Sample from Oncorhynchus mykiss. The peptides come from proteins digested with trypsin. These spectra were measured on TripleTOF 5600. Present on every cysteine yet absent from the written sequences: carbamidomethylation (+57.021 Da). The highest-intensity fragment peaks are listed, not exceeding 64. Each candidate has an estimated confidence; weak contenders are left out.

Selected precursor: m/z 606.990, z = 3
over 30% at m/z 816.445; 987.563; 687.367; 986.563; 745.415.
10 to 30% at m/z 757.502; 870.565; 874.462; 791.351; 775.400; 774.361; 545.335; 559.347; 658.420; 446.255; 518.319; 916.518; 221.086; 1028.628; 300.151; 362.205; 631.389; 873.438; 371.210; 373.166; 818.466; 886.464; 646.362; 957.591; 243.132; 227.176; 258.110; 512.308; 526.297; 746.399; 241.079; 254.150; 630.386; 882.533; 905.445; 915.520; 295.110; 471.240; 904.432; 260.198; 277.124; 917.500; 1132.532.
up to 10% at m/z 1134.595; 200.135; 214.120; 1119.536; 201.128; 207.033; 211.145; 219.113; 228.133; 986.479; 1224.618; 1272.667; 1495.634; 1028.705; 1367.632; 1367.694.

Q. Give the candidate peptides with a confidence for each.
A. LSAFEENLVADAIGELK 0.99

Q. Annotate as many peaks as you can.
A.
- 260.198: y2
- 446.255: y4
- 559.347: y5
- 630.386: y6
- 745.415: y7
- 816.445: y8
- 915.520: y9
- 791.351: b7
- 904.432: b8
- 254.150: b3-H2O
- 986.479: b9-NH3
- 258.110: int. ADA

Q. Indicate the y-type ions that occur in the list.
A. y2, y4, y5, y6, y7, y8 and y9.

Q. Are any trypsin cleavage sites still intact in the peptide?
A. No missed cleavages.

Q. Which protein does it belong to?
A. Malate dehydrogenase (A0A8C7WC85), residues 321 to 337 (other genes whose proteins hold it: 10).